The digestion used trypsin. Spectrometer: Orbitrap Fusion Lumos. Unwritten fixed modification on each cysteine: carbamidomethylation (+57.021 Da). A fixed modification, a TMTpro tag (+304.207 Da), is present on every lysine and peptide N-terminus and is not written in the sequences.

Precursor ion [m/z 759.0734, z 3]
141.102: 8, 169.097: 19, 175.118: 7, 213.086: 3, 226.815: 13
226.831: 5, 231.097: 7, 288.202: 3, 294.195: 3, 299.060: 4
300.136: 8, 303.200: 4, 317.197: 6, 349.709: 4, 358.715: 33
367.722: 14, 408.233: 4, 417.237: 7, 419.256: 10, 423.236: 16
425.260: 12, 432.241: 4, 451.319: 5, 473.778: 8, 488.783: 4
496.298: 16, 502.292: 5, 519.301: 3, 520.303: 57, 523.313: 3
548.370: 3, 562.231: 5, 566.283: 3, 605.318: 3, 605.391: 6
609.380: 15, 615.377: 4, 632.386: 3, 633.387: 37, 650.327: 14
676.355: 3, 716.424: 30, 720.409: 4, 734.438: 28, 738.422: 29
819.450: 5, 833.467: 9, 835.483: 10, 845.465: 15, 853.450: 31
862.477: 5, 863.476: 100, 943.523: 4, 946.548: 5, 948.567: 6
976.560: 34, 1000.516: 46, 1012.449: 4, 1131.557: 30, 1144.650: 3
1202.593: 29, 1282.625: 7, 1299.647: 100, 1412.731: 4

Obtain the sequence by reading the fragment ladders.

At charge 3+, a precursor m/z of 759.0734 gives a neutral mass of 2274.198 Da.

Take water plus a proton (19.018) as the start and read the y series from the C-terminus:
y1 175.118: +156.100 = R
y2 288.202: +113.084 = L/I
y3 425.260: +137.058 = H
y4 496.298: +71.038 = A
y5 609.380: +113.082 = L/I
y6 738.422: +129.042 = E
y7 853.450: +115.028 = D
y8 1000.516: +147.066 = F
y9 1131.557: +131.041 = M
y10 1202.593: +71.036 = A
y11 1299.647: +97.054 = P
y12 1412.731: +113.084 = L/I
Difference between MH+ and the last y ion: 862.47 = an unresolved gap

b ladder as read from the N-terminus, with a proton (1.007) as the base:
b1 419.256: +418.249 = N with the terminal +304.21
b2 520.303: +101.047 = T
b3 633.387: +113.084 = L/I
b4 734.438: +101.051 = T
b5 863.476: +129.038 = E
b6 976.560: +113.084 = L/I
b8 1144.650: +168.090 = possibly A + P

The peptide matched here is NTITELPAMFDELAHIR; its mass is calculated as 2274.200 Da. The steps do not tell L from I, so the letters chosen there are not shown by the ladders.

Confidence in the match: secure
Fragment assignments:
- 175.118: y1 +R
- 288.202: y2 +I
- 425.260: y3 +H
- 496.298: y4 +A
- 609.380: y5 +L
- 738.422: y6 +E
- 853.450: y7 +D
- 1000.516: y8 +F
- 1131.557: y9 +M
- 566.283: y9^2
- 1202.593: y10 +A
- 1299.647: y11 +P
- 650.327: y11^2
- 1412.731: y12 +L
- 419.256: b1 +N
- 520.303: b2 +T
- 633.387: b3 +I
- 734.438: b4 +T
- 863.476: b5 +E
- 976.560: b6 +L
- 1144.650: b8 +PA
- 408.233: y3-NH3
- 720.409: y6-H2O
- 1282.625: y11-NH3
- 502.292: b2-H2O
- 615.377: b3-H2O
- 716.424: b4-H2O
- 845.465: b5-H2O
- 605.391: a3
- 835.483: a5
- 948.567: a6
- 141.102: PA-CO internal
- 169.097: PA internal
- 213.086: TE-H2O internal
- 231.097: TE internal
- 300.136: PAM internal
- 562.231: PAMFD internal